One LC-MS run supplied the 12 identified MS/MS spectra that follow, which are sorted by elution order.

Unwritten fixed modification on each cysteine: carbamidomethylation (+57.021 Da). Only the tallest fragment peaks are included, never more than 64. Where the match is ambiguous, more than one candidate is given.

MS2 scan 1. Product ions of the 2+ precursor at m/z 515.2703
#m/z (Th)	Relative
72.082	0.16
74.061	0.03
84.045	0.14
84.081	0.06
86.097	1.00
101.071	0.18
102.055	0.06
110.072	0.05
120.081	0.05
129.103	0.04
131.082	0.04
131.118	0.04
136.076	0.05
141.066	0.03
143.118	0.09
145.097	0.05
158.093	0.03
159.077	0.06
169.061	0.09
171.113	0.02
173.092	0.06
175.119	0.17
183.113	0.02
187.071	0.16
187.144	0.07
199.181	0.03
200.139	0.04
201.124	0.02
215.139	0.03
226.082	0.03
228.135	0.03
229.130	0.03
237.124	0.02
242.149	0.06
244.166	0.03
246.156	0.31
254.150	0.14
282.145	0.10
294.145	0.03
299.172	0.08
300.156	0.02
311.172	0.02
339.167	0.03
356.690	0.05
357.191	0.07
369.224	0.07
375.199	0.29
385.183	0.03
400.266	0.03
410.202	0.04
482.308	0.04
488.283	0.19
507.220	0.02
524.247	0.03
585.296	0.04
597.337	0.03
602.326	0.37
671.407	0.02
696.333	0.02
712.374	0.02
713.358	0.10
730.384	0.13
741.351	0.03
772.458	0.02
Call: EGLQNIEAR, 99%
Precursor error: +0.9 ppm
Matched intensity: 73%
Order not shown by the fragments: E1-G2
Explained peaks:
| m/z | ion |
|---|---|
| 175.119 | y(1) |
| 246.156 | y(2) |
| 375.199 | y(3) |
| 488.283 | y(4) |
| 602.326 | y(5) |
| 730.384 | y(6) |
| 187.071 | b(2) |
| 300.156 | b(3) |
| 158.093 | y(1)-NH3 |
| 229.130 | y(2)-NH3 |
| 357.191 | y(3)-H2O |
| 585.296 | y(5)-NH3 |
| 712.374 | y(6)-H2O |
| 713.358 | y(6)-NH3 |
| 356.690 | y(6)-H2O++ |
| 169.061 | b(2)-H2O |
| 282.145 | b(3)-H2O |
| 410.202 | b(4)-H2O |
| 524.247 | b(5)-H2O |
| 102.055 | a(1) |
| 159.077 | a(2) |
| 143.118 | int GL-CO |
| 171.113 | int GL |
| 200.139 | int NI-CO |
| 228.135 | int NI |
| 242.149 | int LQ |
| 299.172 | int GLQ |
| 84.045 | Imm-E-H2O |
| 86.097 | Imm-L/I |
| 101.071 | Imm-Q |

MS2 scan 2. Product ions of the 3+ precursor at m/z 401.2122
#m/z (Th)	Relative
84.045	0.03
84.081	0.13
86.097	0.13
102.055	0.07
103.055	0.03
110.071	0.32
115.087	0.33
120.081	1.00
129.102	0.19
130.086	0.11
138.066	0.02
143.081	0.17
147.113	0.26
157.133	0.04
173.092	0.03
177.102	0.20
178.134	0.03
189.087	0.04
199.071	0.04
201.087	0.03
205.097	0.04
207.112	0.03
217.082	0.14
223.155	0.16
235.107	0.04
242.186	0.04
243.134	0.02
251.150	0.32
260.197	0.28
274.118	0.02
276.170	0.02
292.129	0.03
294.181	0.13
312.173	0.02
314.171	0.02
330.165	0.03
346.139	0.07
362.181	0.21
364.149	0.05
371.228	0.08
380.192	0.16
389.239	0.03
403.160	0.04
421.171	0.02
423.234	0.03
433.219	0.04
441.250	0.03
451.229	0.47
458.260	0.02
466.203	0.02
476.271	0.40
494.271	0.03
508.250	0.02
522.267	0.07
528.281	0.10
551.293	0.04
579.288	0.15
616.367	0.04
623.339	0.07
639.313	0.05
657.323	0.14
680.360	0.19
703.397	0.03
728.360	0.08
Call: HLEAAGFSELK, 99%
Precursor error: +0.7 ppm
Matched intensity: 81%
Order not shown by the fragments: H1-L2
Explained peaks:
| m/z | ion |
|---|---|
| 147.113 | y(1) |
| 260.197 | y(2) |
| 389.239 | y(3) |
| 476.271 | y(4) |
| 623.339 | y(5) |
| 312.173 | y(5)++ |
| 680.360 | y(6) |
| 251.150 | b(2) |
| 380.192 | b(3) |
| 451.229 | b(4) |
| 522.267 | b(5) |
| 579.288 | b(6) |
| 129.102 | y(1)-H2O |
| 130.086 | y(1)-NH3 |
| 242.186 | y(2)-H2O |
| 371.228 | y(3)-H2O |
| 458.260 | y(4)-H2O |
| 362.181 | b(3)-H2O |
| 433.219 | b(4)-H2O |
| 223.155 | a(2) |
| 423.234 | a(4) |
| 494.271 | a(5) |
| 551.293 | a(6) |
| 173.092 | int EA-CO |
| 177.102 | int GF-CO |
| 189.087 | int SE-CO |
| 199.071 | int SE-H2O |
| 201.087 | int EA |
| 205.097 | int GF |
| 207.112 | int FS-CO |
| 217.082 | int SE |
| 235.107 | int FS |
| 243.134 | int LE |
| 274.118 | int GFS-H2O |
| 292.129 | int GFS |
| 314.171 | int LEA |
| 330.165 | int SEL |
| 346.139 | int FSE-H2O |
| 364.149 | int FSE |
| 421.171 | int GFSE |
| 84.045 | Imm-E-H2O |
| 84.081 | Imm-K-NH3 |
| 86.097 | Imm-L/I |
| 102.055 | Imm-E |
| 110.071 | Imm-H |
| 120.081 | Imm-F |
Probable second peptide in the scan: AAESFFK (2+), giving b(2) 143.081, y(2) 294.181, y(3) 441.250, y(4) 528.281, y(5) 657.323, y(6) 728.360

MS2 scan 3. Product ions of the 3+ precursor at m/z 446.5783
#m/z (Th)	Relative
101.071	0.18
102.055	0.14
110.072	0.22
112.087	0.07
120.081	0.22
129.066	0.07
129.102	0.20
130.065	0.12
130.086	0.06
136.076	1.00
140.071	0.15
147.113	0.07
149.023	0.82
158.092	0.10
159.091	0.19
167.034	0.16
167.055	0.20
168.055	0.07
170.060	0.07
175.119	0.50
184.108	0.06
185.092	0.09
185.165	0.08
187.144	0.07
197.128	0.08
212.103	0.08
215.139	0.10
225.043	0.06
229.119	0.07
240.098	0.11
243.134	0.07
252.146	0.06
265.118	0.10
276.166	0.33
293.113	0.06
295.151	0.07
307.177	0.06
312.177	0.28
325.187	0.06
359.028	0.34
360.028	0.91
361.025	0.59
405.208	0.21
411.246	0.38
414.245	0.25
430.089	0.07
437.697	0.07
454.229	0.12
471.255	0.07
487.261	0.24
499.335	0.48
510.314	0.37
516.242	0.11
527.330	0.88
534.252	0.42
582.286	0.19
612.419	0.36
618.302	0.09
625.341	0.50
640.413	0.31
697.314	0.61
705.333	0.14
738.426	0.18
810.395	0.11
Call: QTLEQIDVVHR, 99%
Precursor error: +2.4 ppm
Matched intensity: 24%
Order not shown by the fragments: Q1-Q5
Explained peaks:
| m/z | ion |
|---|---|
| 175.119 | y(1) |
| 312.177 | y(2) |
| 411.246 | y(3) |
| 510.314 | y(4) |
| 625.341 | y(5) |
| 738.426 | y(6) |
| 158.092 | y(1)-NH3 |
| 295.151 | y(2)-NH3 |
| 212.103 | b(2)-H2O |
| 325.187 | b(3)-H2O |
| 454.229 | b(4)-H2O |
| 582.286 | b(5)-H2O |
| 810.395 | b(7)-H2O |
| 101.071 | a(1) |
| 102.055 | Imm-E |
| 110.072 | Imm-H |
| 112.087 | Imm-R-NH3 |

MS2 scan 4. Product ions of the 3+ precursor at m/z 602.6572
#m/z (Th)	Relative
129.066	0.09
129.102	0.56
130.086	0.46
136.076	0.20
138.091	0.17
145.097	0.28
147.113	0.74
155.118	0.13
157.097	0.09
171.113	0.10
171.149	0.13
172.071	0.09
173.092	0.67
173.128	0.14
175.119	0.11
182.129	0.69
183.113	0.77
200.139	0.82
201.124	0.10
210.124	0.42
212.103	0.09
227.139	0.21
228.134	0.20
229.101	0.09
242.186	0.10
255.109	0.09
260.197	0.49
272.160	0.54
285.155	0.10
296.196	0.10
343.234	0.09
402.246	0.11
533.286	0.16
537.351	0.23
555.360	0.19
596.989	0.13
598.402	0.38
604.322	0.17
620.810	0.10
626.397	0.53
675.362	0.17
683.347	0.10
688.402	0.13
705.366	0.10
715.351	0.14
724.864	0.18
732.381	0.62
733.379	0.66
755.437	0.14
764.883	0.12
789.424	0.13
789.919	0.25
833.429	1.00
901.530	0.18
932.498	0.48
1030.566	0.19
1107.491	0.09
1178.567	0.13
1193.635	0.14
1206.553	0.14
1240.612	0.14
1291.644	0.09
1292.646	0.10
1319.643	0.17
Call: QVIGNTYEGRPMTVLK, 99%
Precursor error: -0.4 ppm
Matched intensity: 37%
Order not shown by the fragments: Q1-V2, G4-T6, G9-R10, P11-V14
Explained peaks:
| m/z | ion |
|---|---|
| 147.113 | y(1) |
| 260.197 | y(2) |
| 688.402 | y(6) |
| 901.530 | y(8) |
| 1030.566 | y(9) |
| 1193.635 | y(10) |
| 733.379 | y(13)++ |
| 789.919 | y(14)++ |
| 228.134 | b(2) |
| 129.102 | y(1)-H2O |
| 130.086 | y(1)-NH3 |
| 242.186 | y(2)-H2O |
| 724.864 | y(13)-NH3++ |
| 210.124 | b(2)-H2O |
| 715.351 | b(13)-H2O++ |
| 764.883 | b(14)-H2O++ |
| 200.139 | a(2) |
| 285.155 | int IGN |
| 136.076 | Imm-Y |

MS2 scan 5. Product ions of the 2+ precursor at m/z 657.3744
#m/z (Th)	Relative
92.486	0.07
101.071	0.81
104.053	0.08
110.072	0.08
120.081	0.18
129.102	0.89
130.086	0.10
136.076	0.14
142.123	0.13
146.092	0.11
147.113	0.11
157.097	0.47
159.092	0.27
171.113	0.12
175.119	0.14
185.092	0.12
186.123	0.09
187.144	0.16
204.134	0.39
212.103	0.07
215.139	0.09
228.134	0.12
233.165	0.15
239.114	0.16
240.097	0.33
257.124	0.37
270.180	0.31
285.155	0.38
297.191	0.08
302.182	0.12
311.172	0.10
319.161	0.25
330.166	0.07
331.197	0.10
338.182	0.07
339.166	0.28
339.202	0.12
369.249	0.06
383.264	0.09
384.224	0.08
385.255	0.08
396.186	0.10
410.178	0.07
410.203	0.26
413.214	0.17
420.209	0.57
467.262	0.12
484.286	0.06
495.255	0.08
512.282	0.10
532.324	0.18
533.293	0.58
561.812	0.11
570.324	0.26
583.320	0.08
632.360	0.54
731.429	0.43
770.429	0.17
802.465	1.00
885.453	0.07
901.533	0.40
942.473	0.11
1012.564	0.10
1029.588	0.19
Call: GVQQVAVVITDGK, 99%
Precursor error: -0.6 ppm
Matched intensity: 70%
Order not shown by the fragments: G1-V2
Explained peaks:
| m/z | ion |
|---|---|
| 147.113 | y(1) |
| 204.134 | y(2) |
| 319.161 | y(3) |
| 420.209 | y(4) |
| 533.293 | y(5) |
| 632.360 | y(6) |
| 731.429 | y(7) |
| 802.465 | y(8) |
| 901.533 | y(9) |
| 1029.588 | y(10) |
| 157.097 | b(2) |
| 285.155 | b(3) |
| 413.214 | b(4) |
| 512.282 | b(5) |
| 583.320 | b(6) |
| 130.086 | y(1)-NH3 |
| 186.123 | y(2)-H2O |
| 1012.564 | y(10)-NH3 |
| 570.324 | y(11)-H2O++ |
| 396.186 | b(4)-NH3 |
| 495.255 | b(5)-NH3 |
| 129.102 | a(2) |
| 484.286 | a(5) |
| 171.113 | int VA |
| 187.144 | int IT-CO |
| 215.139 | int IT |
| 228.134 | int VQ |
| 257.124 | int QQ |
| 270.180 | int VAV |
| 330.166 | int ITD |
| 369.249 | int VAVV |
| 383.264 | int AVVI |
| 101.071 | Imm-Q |

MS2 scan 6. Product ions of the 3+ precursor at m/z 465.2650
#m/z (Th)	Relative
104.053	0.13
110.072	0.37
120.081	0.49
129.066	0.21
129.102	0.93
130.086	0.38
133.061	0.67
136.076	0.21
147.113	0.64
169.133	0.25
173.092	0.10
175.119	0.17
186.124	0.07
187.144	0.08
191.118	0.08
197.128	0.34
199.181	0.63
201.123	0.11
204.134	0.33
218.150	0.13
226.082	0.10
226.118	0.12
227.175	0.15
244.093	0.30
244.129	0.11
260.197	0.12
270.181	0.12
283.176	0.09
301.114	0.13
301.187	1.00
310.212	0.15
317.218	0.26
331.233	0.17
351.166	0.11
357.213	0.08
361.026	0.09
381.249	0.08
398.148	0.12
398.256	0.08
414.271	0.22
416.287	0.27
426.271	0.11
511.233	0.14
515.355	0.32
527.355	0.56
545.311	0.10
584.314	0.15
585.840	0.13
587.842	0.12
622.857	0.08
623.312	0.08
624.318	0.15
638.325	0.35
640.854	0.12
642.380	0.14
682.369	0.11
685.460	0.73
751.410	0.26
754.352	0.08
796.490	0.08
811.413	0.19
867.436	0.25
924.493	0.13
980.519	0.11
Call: ILDKIEHMLPGK, 90%
Precursor error: -4.8 ppm
Matched intensity: 42%
Order not shown by the fragments: D3-K4
Explained peaks:
| m/z | ion |
|---|---|
| 147.113 | y(1) |
| 204.134 | y(2) |
| 301.187 | y(3) |
| 414.271 | y(4) |
| 545.311 | y(5) |
| 682.369 | y(6) |
| 811.413 | y(7) |
| 924.493 | y(8) |
| 584.314 | y(10)++ |
| 640.854 | y(11)++ |
| 227.175 | b(2) |
| 980.519 | b(8) |
| 129.102 | y(1)-H2O |
| 130.086 | y(1)-NH3 |
| 186.124 | y(2)-H2O |
| 283.176 | y(3)-H2O |
| 199.181 | a(2) |
| 357.213 | int LDK |
| 398.148 | int EHM |
| 511.233 | int IEHM |
| 104.053 | Imm-M |
| 110.072 | Imm-H |

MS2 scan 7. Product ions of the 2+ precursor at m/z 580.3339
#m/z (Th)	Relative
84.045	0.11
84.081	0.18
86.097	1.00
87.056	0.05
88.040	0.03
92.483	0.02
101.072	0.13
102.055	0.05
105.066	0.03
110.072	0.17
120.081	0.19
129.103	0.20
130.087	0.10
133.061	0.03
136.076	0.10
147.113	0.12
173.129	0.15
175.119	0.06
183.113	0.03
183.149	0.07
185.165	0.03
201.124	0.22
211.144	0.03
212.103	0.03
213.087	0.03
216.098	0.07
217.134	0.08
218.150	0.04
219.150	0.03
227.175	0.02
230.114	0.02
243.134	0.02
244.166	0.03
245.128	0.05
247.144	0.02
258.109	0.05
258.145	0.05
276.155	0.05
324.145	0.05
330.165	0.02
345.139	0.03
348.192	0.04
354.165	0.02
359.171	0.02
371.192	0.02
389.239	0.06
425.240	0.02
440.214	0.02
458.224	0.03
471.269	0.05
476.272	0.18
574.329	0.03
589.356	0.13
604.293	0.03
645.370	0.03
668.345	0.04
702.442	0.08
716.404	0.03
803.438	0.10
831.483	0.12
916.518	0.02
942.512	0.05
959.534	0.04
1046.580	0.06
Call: ISQELLSLEK, 99%
Precursor error: +3.1 ppm
Matched intensity: 69%
Order not shown by the fragments: none
Explained peaks:
| m/z | ion |
|---|---|
| 147.113 | y(1) |
| 276.155 | y(2) |
| 389.239 | y(3) |
| 476.272 | y(4) |
| 589.356 | y(5) |
| 702.442 | y(6) |
| 831.483 | y(7) |
| 959.534 | y(8) |
| 1046.580 | y(9) |
| 201.124 | b(2) |
| 458.224 | b(4) |
| 129.103 | y(1)-H2O |
| 130.087 | y(1)-NH3 |
| 258.145 | y(2)-H2O |
| 942.512 | y(8)-NH3 |
| 471.269 | y(8)-H2O++ |
| 183.113 | b(2)-H2O |
| 440.214 | b(4)-H2O |
| 173.129 | a(2) |
| 216.098 | int SQ |
| 227.175 | int LL |
| 230.114 | int QE-CO |
| 243.134 | int EL |
| 258.109 | int QE |
| 330.165 | int SLE |
| 345.139 | int SQE |
| 371.192 | int QEL |
| 84.045 | Imm-E-H2O |
| 84.081 | Imm-K-NH3 |
| 86.097 | Imm-L/I |
| 101.072 | Imm-Q |
| 102.055 | Imm-E |

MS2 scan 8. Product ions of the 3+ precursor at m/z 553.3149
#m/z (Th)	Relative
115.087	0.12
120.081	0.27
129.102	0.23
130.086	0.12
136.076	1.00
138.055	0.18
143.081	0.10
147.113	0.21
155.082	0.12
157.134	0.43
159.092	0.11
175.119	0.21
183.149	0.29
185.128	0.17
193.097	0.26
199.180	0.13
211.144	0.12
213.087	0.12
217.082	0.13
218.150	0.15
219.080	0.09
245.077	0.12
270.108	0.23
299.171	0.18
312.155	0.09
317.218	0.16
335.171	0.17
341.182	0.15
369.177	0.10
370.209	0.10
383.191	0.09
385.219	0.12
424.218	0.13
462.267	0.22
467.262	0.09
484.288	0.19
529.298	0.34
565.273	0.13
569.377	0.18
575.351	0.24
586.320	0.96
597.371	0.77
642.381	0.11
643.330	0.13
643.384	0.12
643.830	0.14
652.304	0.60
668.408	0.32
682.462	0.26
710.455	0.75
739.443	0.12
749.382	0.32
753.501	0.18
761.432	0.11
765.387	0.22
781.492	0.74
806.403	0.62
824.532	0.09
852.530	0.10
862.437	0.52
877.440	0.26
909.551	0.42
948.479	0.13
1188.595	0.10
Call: LRDVLLAAGYGPDVAK, 99%
Precursor error: +1.8 ppm
Matched intensity: 60%
Order not shown by the fragments: L1-D3, P12-D13
Explained peaks:
| m/z | ion |
|---|---|
| 147.113 | y(1) |
| 218.150 | y(2) |
| 317.218 | y(3) |
| 529.298 | y(5) |
| 586.320 | y(6) |
| 749.382 | y(7) |
| 806.403 | y(8) |
| 877.440 | y(9) |
| 948.479 | y(10) |
| 385.219 | b(3) |
| 484.288 | b(4) |
| 597.371 | b(5) |
| 710.455 | b(6) |
| 781.492 | b(7) |
| 852.530 | b(8) |
| 909.551 | b(9) |
| 129.102 | y(1)-H2O |
| 130.086 | y(1)-NH3 |
| 467.262 | b(4)-NH3 |
| 569.377 | a(5) |
| 682.462 | a(6) |
| 753.501 | a(7) |
| 824.532 | a(8) |
| 115.087 | int AA-CO |
| 143.081 | int AA |
| 155.082 | int GP |
| 213.087 | int PD |
| 270.108 | int GPD |
| 312.155 | int PDV |
| 369.177 | int GPDV |
| 383.191 | int PDVA |
| 136.076 | Imm-Y |
Probable second peptide in the scan: ALNAPPGTAPISFNER (3+), giving y(1) 175.119, b(2) 185.128, b(3) 299.171, b(4) 370.209, y(4) 565.273, y(5) 652.304, y(6) 765.387, y(7) 862.437, y(11) 1188.595

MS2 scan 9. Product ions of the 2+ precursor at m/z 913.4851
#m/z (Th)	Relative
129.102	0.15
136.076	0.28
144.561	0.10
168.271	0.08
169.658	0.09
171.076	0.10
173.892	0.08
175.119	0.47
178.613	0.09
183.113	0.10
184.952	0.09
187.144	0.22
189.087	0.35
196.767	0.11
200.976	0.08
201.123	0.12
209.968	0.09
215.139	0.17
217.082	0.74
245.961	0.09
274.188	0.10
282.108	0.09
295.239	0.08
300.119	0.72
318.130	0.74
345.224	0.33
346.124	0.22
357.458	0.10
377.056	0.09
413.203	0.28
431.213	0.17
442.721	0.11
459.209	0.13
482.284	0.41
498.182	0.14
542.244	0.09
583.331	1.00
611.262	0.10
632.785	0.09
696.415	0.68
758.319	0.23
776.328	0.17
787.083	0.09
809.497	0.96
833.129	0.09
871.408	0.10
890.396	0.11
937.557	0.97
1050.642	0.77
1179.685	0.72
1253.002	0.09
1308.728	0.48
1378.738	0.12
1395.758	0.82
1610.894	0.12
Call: SETLSEELQLITHAVR, 99%
Precursor error: -1.4 ppm
Matched intensity: 81%
Order not shown by the fragments: S1-E2
Explained peaks:
| m/z | ion |
|---|---|
| 175.119 | y(1) |
| 274.188 | y(2) |
| 345.224 | y(3) |
| 482.284 | y(4) |
| 583.331 | y(5) |
| 696.415 | y(6) |
| 809.497 | y(7) |
| 937.557 | y(8) |
| 1050.642 | y(9) |
| 1179.685 | y(10) |
| 1308.728 | y(11) |
| 1395.758 | y(12) |
| 217.082 | b(2) |
| 318.130 | b(3) |
| 431.213 | b(4) |
| 776.328 | b(7) |
| 1378.738 | y(12)-NH3 |
| 300.119 | b(3)-H2O |
| 413.203 | b(4)-H2O |
| 758.319 | b(7)-H2O |
| 871.408 | b(8)-H2O |
| 189.087 | a(2) |
| 183.113 | int LS-H2O |
| 187.144 | int TL-CO |
| 201.123 | int LS |
| 215.139 | int TL |
| 346.124 | int SEE |
| 459.209 | int LSEE |

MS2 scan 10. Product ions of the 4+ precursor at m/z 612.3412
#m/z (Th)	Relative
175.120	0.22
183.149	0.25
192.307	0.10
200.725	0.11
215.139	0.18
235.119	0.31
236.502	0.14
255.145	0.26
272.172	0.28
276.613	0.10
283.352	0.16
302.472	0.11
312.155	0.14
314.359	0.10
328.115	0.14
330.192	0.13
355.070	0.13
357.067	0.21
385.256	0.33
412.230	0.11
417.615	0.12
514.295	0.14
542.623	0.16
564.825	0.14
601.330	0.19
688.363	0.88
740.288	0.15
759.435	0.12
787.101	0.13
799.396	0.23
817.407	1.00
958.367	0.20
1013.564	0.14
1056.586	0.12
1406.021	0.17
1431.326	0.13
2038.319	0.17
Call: HPILLKDPDVLQFLESSELPR, 90%
Precursor error: +3.6 ppm
Matched intensity: 57%
Order not shown by the fragments: H1-P2, I3-V10, L11-L14
Explained peaks:
| m/z | ion |
|---|---|
| 175.120 | y(1) |
| 272.172 | y(2) |
| 385.256 | y(3) |
| 514.295 | y(4) |
| 601.330 | y(5) |
| 688.363 | y(6) |
| 817.407 | y(7) |
| 235.119 | b(2) |
| 564.825 | b(10)++ |
| 255.145 | y(2)-NH3 |
| 799.396 | y(7)-H2O |
| 330.192 | b(3)-H2O |
| 312.155 | int PDV |
| 328.115 | int DPD |

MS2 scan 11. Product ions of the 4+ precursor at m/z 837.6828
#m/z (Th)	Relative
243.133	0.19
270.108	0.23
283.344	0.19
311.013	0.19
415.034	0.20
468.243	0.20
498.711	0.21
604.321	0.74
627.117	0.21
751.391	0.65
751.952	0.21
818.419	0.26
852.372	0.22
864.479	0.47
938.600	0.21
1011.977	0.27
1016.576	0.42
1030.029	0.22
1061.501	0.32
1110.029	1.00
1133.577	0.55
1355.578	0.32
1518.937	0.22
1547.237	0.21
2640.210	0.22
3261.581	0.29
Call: LTKPTLFTNLPVTCEDRDLPGDLFGQLMR, 90%
Precursor error: -1.0 ppm
Matched intensity: 55%
Order not shown by the fragments: L1-N9, T13-L19, P20-D22, G25-R29
Explained peaks:
| m/z | ion |
|---|---|
| 604.321 | y(5) |
| 751.391 | y(6) |
| 864.479 | y(7) |
| 1133.577 | y(10) |
| 1011.977 | y(17)++ |
| 1061.501 | y(18)++ |
| 1110.029 | y(19)++ |
| 1016.576 | b(9) |
| 270.108 | int PGD |

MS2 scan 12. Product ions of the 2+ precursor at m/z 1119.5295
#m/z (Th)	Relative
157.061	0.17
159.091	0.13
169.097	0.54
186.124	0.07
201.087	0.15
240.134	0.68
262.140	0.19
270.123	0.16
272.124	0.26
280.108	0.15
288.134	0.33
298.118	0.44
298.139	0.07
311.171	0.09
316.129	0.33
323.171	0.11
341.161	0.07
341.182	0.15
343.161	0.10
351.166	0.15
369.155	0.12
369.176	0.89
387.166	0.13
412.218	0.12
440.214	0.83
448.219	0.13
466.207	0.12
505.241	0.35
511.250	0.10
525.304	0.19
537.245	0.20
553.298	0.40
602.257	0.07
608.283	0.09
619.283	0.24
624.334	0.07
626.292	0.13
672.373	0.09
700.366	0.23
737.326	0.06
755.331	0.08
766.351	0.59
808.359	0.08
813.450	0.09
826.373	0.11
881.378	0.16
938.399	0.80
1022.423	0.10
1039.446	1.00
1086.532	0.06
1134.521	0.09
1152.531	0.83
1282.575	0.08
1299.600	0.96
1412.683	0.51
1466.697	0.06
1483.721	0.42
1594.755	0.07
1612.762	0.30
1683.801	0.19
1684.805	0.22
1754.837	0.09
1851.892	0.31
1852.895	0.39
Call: EWAPAAEALFLTGDFNGWDK, 99%
Precursor error: +0.7 ppm
Matched intensity: 88%
Order not shown by the fragments: E1-W2, D19-K20
Explained peaks:
| m/z | ion |
|---|---|
| 262.140 | y(2) |
| 448.219 | y(3) |
| 505.241 | y(4) |
| 619.283 | y(5) |
| 766.351 | y(6) |
| 881.378 | y(7) |
| 938.399 | y(8) |
| 1039.446 | y(9) |
| 1152.531 | y(10) |
| 1299.600 | y(11) |
| 1412.683 | y(12) |
| 1483.721 | y(13) |
| 1612.762 | y(14) |
| 1683.801 | y(15) |
| 1754.837 | y(16) |
| 1851.892 | y(17) |
| 316.129 | b(2) |
| 387.166 | b(3) |
| 626.292 | b(6) |
| 755.331 | b(7) |
| 826.373 | b(8) |
| 1086.532 | b(10) |
| 602.257 | y(5)-NH3 |
| 1022.423 | y(9)-NH3 |
| 1134.521 | y(10)-H2O |
| 1282.575 | y(11)-NH3 |
| 1466.697 | y(13)-NH3 |
| 1594.755 | y(14)-H2O |
| 298.118 | b(2)-H2O |
| 369.155 | b(3)-H2O |
| 466.207 | b(4)-H2O |
| 537.245 | b(5)-H2O |
| 608.283 | b(6)-H2O |
| 737.326 | b(7)-H2O |
| 808.359 | b(8)-H2O |
| 288.134 | a(2) |
| 169.097 | int AP |
| 201.087 | int AE |
| 240.134 | int APA |
| 272.124 | int AAE |
| 311.171 | int APAA |
| 343.161 | int AAEA |
| 369.176 | int PAAE |
| 440.214 | int PAAEA |
| 553.298 | int PAAEAL |
| 159.091 | Imm-W |
| 1684.805 | y(15) iso1 |
| 1852.895 | y(17) iso1 |

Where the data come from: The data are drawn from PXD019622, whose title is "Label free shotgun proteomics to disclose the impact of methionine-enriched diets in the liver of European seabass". The sample originates from Dicentrarchus labrax. European seabass juveniles were fed plant-based diets with four dietary methionine levels (0.77%, 1%, 1.36% and 1.66% w/w; 1% is the reference diet) for 85 days in triplicate tanks. Liver proteomes of three fish per tank (nine per diet) were compared by label-free shotgun proteomics to assess the hepatic response to methionine supplementation. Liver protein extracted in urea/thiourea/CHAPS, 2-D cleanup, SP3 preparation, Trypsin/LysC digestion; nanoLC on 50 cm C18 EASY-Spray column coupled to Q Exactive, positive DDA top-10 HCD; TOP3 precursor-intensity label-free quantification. Conditions of this sample: material: liver; time: 85 days of feeding. The digesting enzyme was trypsin. MS instrument: Q Exactive.